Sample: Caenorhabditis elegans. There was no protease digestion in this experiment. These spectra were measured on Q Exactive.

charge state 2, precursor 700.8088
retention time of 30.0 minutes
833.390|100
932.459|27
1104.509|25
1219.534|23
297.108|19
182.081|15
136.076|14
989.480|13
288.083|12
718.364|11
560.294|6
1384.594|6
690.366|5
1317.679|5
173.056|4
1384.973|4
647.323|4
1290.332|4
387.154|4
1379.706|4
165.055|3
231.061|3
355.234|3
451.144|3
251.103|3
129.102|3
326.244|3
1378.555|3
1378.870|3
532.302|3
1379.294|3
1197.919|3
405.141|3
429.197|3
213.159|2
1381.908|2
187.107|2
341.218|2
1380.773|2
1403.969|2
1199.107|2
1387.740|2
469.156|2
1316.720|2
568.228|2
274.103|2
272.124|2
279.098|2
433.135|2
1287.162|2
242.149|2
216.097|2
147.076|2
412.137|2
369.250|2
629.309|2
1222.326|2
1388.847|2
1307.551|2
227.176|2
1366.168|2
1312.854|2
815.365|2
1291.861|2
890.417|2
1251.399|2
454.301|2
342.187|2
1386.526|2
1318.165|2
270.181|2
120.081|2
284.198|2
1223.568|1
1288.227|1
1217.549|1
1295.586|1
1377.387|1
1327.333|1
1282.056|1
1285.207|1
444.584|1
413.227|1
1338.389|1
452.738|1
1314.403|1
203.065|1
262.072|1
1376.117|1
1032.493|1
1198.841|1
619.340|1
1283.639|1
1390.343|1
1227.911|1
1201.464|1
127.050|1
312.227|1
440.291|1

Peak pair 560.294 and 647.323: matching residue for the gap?
The gap equals 87.029 and corresponds to serine (S), which has a residue mass of 87.032.

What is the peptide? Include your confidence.
1. GGARAFSADVGDDY, probability 99%

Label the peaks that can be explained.
m/z 182.081: y1 +Y
m/z 297.108: y2 +D
m/z 412.137: y3 +D
m/z 469.156: y4 +G
m/z 568.228: y5 +V
m/z 342.187: b4
m/z 413.227: b5 +A
m/z 560.294: b6 +F
m/z 647.323: b7 +S
m/z 718.364: b8 +A
m/z 833.390: b9 +D
m/z 932.459: b10 +V
m/z 989.480: b11 +G
m/z 1104.509: b12 +D
m/z 1219.534: b13 +D
m/z 279.098: y2-H2O
m/z 451.144: y4-H2O
m/z 629.309: b7-H2O
m/z 532.302: a6
m/z 690.366: a8
m/z 173.056: GD internal
m/z 203.065: DD-CO internal
m/z 231.061: DD internal
m/z 272.124: DVG internal
m/z 274.103: SAD internal
m/z 288.083: GDD internal
m/z 387.154: DVGD internal
m/z 120.081: imm F
m/z 136.076: imm Y

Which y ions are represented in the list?
y1, y2, y3, y4 and y5.